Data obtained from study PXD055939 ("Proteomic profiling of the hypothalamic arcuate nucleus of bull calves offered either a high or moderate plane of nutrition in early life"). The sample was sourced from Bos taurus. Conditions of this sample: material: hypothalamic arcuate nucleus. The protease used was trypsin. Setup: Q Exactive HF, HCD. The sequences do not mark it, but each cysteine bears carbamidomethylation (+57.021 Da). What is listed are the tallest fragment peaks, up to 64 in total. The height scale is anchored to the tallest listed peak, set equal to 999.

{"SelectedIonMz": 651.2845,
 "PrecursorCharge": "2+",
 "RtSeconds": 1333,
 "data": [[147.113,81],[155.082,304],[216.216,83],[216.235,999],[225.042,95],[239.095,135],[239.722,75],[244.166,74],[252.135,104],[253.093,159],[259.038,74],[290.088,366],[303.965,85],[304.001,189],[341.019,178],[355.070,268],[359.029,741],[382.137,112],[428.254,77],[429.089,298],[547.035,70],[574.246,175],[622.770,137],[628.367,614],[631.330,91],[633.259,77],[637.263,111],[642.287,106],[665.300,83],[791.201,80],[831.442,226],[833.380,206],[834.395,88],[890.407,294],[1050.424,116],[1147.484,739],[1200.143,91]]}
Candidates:
- GPPCGPVSCNEK: firm
Modified residues: only the fixed ones; Elemental formula: C52H84N16O19S2; Calculated monoisotopic mass: 1300.5540 Da; Share of listed intensity explained: 31%; Cleavages seen: 7 of 11; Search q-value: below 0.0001; Protein's organism: Bos taurus; Observed mass: 1300.554 Da; Residues whose order the peaks leave open: P6-V7, S8-E11
Matched peaks:
- y1, 147.11
- b2, 155.08
- b3, 252.14
- y10(2+), 574.25
- y11(2+), 622.77
- y5, 637.26
- prec-18(2+), 642.29
- b7, 665.30
- y7, 833.38
- y8, 890.41
- y9, 1050.42
- y10, 1147.48